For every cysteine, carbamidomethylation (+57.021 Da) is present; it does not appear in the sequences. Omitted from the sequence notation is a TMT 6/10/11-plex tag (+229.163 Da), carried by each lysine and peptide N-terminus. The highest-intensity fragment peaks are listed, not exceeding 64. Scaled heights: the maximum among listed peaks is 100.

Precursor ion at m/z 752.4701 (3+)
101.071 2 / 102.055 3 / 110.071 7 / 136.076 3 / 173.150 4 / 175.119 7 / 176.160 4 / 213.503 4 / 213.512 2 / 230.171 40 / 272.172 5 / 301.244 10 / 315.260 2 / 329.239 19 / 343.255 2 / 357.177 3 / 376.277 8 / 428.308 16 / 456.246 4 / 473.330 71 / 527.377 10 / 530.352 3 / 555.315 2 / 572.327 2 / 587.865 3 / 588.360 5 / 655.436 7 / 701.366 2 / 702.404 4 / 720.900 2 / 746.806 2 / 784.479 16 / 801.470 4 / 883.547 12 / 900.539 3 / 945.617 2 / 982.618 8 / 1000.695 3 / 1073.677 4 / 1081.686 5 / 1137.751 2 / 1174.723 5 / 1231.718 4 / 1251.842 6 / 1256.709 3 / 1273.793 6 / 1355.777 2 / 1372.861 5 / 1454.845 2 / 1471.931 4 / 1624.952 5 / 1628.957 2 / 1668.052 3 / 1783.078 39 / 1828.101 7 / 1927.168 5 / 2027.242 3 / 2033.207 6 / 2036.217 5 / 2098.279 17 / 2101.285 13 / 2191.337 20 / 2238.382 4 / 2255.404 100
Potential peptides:
* VVVQEVVVTQKDPK (confidence 0.99)
Chemical formula: C94[13C]12H182N21[15N]3O28; Monoisotopic mass: 2254.3869 Da; Mass error: +0.7 ppm; Explained intensity: 72%; Bonds covered: 13 of 13; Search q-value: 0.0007; Observed mass: 2254.388 Da; Order not shown by the fragments: none
Matched peaks: 101.071 is Q immonium | 102.055 is E immonium | 230.171 is whole tag | 301.244 is a1 | 329.239 is b1 | 357.177 is int(VQE) | 376.277 is y1 | 428.308 is b2 | 456.246 is int(VVQE) | 473.330 is y2 | 527.377 is b3 | 587.865 is y6(2+) | 588.360 is y3 | 655.436 is b4 | 702.404 is int(TQKD) | 784.479 is b5 | 883.547 is b6 | 945.617 is y4 | 982.618 is b7 | 1073.677 is y5 | 1081.686 is b8 | 1174.723 is y6 | 1273.793 is y7 | 1372.861 is y8 | 1471.931 is y9 | 1668.052 is b11 | 1783.078 is b12 | 1828.101 is y12 | 1927.168 is y13 | 2255.404 is prec

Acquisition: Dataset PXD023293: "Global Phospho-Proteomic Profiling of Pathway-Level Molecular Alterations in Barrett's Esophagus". Source species: Homo sapiens. Experimental condition: material: esophageal biopsy; multiplexed: Barrett's esophagus, paired adjacent normal and non-Barrett's control biopsies. The protein sample was treated with trypsin for digestion. Instrument | Q Exactive HF-X. Charge deconvolution was applied to those fragments whose charge was readable.